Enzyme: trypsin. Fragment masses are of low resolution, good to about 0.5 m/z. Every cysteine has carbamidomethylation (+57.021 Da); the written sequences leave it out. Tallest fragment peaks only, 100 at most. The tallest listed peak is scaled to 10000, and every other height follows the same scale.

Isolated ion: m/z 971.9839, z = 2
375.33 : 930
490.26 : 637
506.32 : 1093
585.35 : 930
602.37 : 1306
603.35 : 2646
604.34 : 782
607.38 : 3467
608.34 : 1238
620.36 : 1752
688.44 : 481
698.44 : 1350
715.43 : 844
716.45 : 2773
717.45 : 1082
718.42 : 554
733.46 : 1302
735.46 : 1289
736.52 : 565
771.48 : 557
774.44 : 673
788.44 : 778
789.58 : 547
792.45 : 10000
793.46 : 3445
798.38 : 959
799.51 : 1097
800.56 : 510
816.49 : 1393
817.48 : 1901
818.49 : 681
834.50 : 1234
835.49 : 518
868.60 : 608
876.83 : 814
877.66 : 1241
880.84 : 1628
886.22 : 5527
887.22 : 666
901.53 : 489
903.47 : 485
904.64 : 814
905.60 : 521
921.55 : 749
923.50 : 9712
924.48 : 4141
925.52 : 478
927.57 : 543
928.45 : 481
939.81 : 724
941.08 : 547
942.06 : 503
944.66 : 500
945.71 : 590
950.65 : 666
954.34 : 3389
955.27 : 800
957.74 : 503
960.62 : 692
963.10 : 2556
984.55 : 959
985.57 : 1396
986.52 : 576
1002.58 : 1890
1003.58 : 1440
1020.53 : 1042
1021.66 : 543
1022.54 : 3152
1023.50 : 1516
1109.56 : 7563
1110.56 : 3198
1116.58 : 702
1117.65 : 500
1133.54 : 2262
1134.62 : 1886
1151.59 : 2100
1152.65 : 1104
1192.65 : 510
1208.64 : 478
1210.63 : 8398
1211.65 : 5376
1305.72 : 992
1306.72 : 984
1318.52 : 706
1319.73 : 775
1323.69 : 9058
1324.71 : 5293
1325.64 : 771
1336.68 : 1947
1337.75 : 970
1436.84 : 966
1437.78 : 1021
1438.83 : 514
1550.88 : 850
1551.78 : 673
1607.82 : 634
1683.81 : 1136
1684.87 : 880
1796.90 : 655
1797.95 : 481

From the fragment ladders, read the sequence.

A precursor at m/z 971.9839 with charge 2+ means a neutral mass of 1941.953 Da.

y ions read from the C-terminal end; the starting point is water plus a proton (19.018):
y? 375.33: +356.31 = a gap, left open
y? 506.32: +130.99 = M
y? 607.38: +101.06 = T
y? 735.46: +128.08 = K/Q
y? 792.45: +56.99 = G
y? 923.50: +131.05 = M
y? 1022.54: +99.04 = V
y? 1109.56: +87.02 = S
y? 1210.63: +101.07 = T
y? 1323.69: +113.06 = L/I
y? 1436.84: +113.15 = L/I
y? 1550.88: +114.04 = N
y? 1607.82: +56.94 = G
Spacing between the final y ion and MH+: 335.14 = a gap, left open

b ions, from the N-terminus, starting at a proton (1.007):
b? 620.36: +619.35 = a gap, left open
b? 733.46: +113.10 = L/I
b? 834.50: +101.04 = T
b? 921.55: +87.05 = S
b? 1020.53: +98.98 = V
b? 1151.59: +131.06 = M
b? 1208.64: +57.05 = G
b? 1336.68: +128.04 = K/Q
b? 1437.78: +101.10 = T
b? 1683.81: +246.03 = maybe D + M, or F + V, or M(+15.99) + V; order not shown
b? 1796.90: +113.09 = L/I
Step from the last b ion to MH+ less water: 128.05 = K/Q

Between the cleavages of b 1683.81 and y 375.33, by the precursor mass: 115.17 = D

The steps fix (335.14 Da)GNLLTSVMG(K/Q)TMDL(K/Q), where a mass stands for residues that they leave open. L = Leu or Ile.

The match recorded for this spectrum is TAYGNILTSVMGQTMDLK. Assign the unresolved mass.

335.14: TAY, 335.148 by calculation
The peptide's calculated mass is 1941.954 Da.

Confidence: almost certain, 99%
Matched peaks:
375.33: y3
490.26: b5-17
506.32: y4
602.37: b6-18
603.35: b6-17
604.34: b6-17 isotope
607.38: y5
608.34: y5 isotope
620.36: b6
715.43: b7-18
716.45: b7-17
733.46: b7
735.46: y6
736.52: y6 isotope
774.44: y7-18
792.45: y7
793.46: y7 isotope
816.49: b8-18
817.48: b8-17
818.49: b8-17 isotope
834.50: b8
835.49: b8 isotope
886.22: y16^2+
903.47: b9-18
921.55: b9
923.50: y8
924.48: y8 isotope
963.10: precursor-18^2+
1002.58: b10-18
1020.53: b10
1021.66: b10 isotope
1022.54: y9
1023.50: y9 isotope
1109.56: y10
1110.56: y10 isotope
1133.54: b11-18
1151.59: b11
1152.65: b11 isotope
1192.65: y11-18
1208.64: b12
1210.63: y11
1211.65: y11 isotope
1305.72: y12-18
1319.73: b13-17
1323.69: y12
1324.71: y12 isotope
1336.68: b13
1337.75: b13 isotope
1436.84: y13
1437.78: b14
1438.83: b14 isotope
1550.88: y14
1607.82: y15
1683.81: b16
1684.87: b16 isotope
1796.90: b17
1797.95: b17 isotope